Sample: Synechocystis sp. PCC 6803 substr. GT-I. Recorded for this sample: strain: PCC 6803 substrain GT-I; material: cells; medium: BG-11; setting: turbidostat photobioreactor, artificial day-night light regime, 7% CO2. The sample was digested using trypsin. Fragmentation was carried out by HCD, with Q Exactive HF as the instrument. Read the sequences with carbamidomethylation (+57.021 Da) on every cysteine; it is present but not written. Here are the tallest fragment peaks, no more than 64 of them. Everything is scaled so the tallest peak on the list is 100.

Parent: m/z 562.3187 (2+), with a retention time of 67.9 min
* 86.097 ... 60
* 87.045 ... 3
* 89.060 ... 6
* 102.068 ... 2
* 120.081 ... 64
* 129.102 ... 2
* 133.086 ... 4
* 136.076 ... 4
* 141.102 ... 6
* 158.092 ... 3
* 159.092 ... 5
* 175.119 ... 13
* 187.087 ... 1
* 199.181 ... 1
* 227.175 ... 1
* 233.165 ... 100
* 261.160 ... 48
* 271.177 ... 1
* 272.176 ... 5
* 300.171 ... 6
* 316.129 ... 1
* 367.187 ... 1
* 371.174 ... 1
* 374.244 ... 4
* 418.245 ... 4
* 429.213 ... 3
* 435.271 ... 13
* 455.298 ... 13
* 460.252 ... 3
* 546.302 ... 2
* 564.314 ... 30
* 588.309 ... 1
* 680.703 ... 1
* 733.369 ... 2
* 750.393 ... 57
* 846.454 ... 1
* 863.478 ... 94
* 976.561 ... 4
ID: FILWEFLR 99%
Modified residues: none
Theoretical neutral mass: 1122.6226 Da
Matched intensity: 92%
Bond coverage: 6 of 7
From protein: ABC transporter (sll0759, Q55619)
Location: 178-185
Taxon: Synechocystis sp.
Precursor neutral mass: 1122.623 Da
Residues the ladder does not order: F6-L7
Ion assignments: 175.119 [y_1] | 435.271 [y_3] | 564.314 [y_4] | 750.393 [y_5] | 863.478 [y_6] | 976.561 [y_7] | 261.160 [b_2] | 374.244 [b_3] | 158.092 [y_1-17] | 271.177 [y_2-17] | 418.245 [y_3-17] | 546.302 [y_4-18] | 733.369 [y_5-17] | 367.187 [y_5-17^2] | 846.454 [y_6-17] | 233.165 [a_2] | 199.181 [internal IL-28] | 227.175 [internal IL] | 272.176 [internal LW-28] | 300.171 [internal LW] | 316.129 [internal WE] | 429.213 [internal LWE] | 86.097 [imm. L/I] | 120.081 [imm. F] | 159.092 [imm. W]